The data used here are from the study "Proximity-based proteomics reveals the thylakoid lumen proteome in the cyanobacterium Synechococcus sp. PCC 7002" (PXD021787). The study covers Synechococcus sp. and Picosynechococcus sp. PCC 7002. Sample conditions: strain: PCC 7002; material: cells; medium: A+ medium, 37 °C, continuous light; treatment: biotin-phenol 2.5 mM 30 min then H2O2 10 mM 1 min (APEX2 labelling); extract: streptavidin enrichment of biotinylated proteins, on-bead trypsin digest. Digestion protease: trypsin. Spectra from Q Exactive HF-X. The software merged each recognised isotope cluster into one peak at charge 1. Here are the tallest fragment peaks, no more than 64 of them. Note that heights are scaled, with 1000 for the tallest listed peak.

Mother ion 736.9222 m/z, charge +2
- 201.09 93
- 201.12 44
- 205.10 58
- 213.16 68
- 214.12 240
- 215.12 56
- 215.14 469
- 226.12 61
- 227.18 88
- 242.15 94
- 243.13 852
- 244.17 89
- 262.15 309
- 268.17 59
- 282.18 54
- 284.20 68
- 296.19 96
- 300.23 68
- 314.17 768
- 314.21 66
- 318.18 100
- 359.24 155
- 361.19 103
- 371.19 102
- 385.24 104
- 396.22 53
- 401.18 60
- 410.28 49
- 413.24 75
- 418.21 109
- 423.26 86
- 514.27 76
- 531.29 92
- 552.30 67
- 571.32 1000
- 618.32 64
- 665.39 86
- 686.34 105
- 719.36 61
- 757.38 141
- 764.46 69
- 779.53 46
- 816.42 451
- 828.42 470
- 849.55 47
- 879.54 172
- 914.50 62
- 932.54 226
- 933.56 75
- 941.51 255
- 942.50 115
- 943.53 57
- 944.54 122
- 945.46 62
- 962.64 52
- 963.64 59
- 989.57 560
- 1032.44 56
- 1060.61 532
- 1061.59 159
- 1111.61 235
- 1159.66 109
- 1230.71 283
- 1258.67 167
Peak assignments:
- y_3, 423.26
- y_4, 552.30
- y_5, 665.39
- y_6, 764.46
- y_8, 932.54
- y_9, 989.57
- y_10, 1060.61
- y_11, 1159.66
- y_12, 1230.71
- b_2, 243.13
- b_3, 314.17
- b_4, 413.24
- a_2, 215.14
- a_4, 385.24
- internal AGP, 226.12
- internal AVA, 242.15
- internal PAV, 268.17
- internal AVL, 284.20
- internal EAVA, 371.19
First choice: IEAVAGPAVLEYLK (99%)
Modifications: none
Chemical formula: C69H113N15O20
Bond coverage: 9 of 13
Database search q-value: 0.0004
Precursor neutral mass: 1471.830 Da